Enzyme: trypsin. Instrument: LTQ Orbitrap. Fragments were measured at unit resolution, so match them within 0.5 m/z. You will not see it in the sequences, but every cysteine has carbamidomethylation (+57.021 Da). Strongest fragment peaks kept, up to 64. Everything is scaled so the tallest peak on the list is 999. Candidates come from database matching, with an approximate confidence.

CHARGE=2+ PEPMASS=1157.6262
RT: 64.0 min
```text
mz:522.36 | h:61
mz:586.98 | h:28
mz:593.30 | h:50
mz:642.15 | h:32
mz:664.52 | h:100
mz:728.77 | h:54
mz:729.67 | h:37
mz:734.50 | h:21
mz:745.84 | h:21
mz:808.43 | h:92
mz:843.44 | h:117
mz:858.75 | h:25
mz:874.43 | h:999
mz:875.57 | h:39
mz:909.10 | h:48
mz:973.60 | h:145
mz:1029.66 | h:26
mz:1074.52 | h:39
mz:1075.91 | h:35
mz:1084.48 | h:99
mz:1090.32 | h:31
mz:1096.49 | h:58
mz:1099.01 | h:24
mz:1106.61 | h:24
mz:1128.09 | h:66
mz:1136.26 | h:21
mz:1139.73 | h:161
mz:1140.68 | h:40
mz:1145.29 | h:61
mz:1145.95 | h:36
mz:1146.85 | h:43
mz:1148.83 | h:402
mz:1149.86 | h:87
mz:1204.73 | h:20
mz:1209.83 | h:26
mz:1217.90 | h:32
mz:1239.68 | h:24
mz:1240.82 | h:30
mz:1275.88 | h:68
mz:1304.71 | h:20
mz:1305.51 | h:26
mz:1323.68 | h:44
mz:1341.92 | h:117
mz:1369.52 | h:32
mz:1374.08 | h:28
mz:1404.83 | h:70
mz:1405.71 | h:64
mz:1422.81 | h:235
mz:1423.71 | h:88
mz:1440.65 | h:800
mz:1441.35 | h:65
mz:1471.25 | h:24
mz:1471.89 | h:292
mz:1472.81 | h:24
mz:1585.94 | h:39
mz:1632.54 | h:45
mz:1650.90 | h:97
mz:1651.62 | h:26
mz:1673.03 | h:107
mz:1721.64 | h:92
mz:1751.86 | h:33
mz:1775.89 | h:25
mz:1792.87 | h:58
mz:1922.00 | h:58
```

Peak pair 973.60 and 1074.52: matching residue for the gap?
The distance between the peaks is 100.92, which fits the residue mass of threonine (T), 101.05.

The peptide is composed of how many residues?
22 amino acid residues.

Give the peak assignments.
y4 522.36
y5 593.30
y6 664.52
b8 843.44
y8 874.43
y8 M+1 875.57
y9 973.60
y10 1074.52
p-H2O++ 1148.83
b12 1240.82
y12 1275.88
b13-H2O 1323.68
b13 1341.92
b14-H2O 1422.81
b14-H2O M+1 1423.71
b14 1440.65
y14 1471.89
y14 M+1 1472.81
y15 1585.94
b16 1650.90
y16 1673.03
b18-NH3 1775.89
b18 1792.87
b19 1922.00

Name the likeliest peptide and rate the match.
{"ALVNMISNPVNSTVPIAAEVFK": 0.99}

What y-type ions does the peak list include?
y4, y5, y6, y8, y9, y10, y12, y14, y15 and y16.